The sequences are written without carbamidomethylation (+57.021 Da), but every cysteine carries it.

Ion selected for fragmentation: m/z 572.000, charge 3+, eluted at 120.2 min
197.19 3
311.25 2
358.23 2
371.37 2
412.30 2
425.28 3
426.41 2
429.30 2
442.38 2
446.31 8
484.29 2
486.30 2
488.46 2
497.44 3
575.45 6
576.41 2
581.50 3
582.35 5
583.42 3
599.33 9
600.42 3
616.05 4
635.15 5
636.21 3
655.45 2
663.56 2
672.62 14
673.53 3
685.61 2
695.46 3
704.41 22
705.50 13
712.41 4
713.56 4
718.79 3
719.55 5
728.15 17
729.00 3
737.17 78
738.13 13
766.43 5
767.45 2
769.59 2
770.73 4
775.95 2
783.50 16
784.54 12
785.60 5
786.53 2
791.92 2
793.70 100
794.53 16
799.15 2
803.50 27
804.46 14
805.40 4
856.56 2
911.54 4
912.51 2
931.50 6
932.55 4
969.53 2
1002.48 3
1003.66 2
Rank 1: KIELDLAKVEEWIK
Reliability: 99%
Modifications: none | Chemical formula: C80H132N18O23 | Matched intensity: 73% | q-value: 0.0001 | Protein match: Small ribosomal subunit protein bS16 (rpsP, P62227) | Location: 50-63 | Organism: Bdellovibrio bacteriovorus | Residues whose order the peaks leave open: W12-K14
Peaks accounted for: 446.31 = y3; 575.45 = y4; 704.41 = y5; 803.50 = y6; 931.50 = y7; 616.05 = y10^2; 672.62 = y11^2; 737.17 = y12^2; 793.70 = y13^2; 371.37 = b3; 484.29 = b4; 599.33 = b5; 712.41 = b6; 783.50 = b7; 911.54 = b8; 582.35 = b5-NH3; 695.46 = b6-NH3; 766.43 = b7-NH3; 728.15 = b12^2 or y12-H2O^2; 576.41 = y4 iso1; 600.42 = b5 iso1; 705.50 = y5 iso1; 767.45 = b7-NH3 iso1; 804.46 = y6 iso1; 912.51 = b8 iso1; 932.55 = y7 iso1

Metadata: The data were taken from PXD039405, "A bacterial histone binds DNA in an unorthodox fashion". The sample: organism: Bdellovibrio bacteriovorus; material: cells; extract: sucrose gradient top fraction (soluble cytosolic proteins); method: LTQ Orbitrap Velos, CID, 120 min stepped gradient. Proteins were subjected to digestion with trypsin. Which fragmentation method? CID. MS2 resolution: low (0.5 m/z tolerance).